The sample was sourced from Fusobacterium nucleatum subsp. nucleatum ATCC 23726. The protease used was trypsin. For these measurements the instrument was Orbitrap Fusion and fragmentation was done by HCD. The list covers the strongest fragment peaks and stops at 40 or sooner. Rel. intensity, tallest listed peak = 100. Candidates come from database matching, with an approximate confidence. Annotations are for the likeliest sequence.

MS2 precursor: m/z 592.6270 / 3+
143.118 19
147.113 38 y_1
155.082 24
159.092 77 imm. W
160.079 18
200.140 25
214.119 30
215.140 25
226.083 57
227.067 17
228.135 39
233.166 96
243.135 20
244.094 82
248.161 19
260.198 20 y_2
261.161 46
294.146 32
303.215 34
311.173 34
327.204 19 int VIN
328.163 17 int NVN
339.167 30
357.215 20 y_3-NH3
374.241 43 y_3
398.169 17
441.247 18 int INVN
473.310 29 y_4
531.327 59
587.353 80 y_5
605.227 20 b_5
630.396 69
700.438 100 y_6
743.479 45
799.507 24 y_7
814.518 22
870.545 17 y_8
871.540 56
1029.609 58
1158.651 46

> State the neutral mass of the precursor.
It is 1774.859 Da, since (m/z − 1.00728) × 3 gives that value.

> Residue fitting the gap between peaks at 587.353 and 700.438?
Gap: 113.085 | Match: leucine or isoleucine (L/I) | Residue mass: 113.084

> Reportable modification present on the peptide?
Negative.

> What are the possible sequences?
MTEDQWDAVINVNLK
Posterior probability: 99%
Close rivals: none
Probable co-eluting peptide: ENIFLEGTGALVLDRK (3+), giving 244.09 b_2; 303.22 y_2; 531.33 y_4; 630.40 y_5; 743.48 y_6; 814.52 y_7; 871.54 y_8; 1029.61 y_10; 1158.65 y_11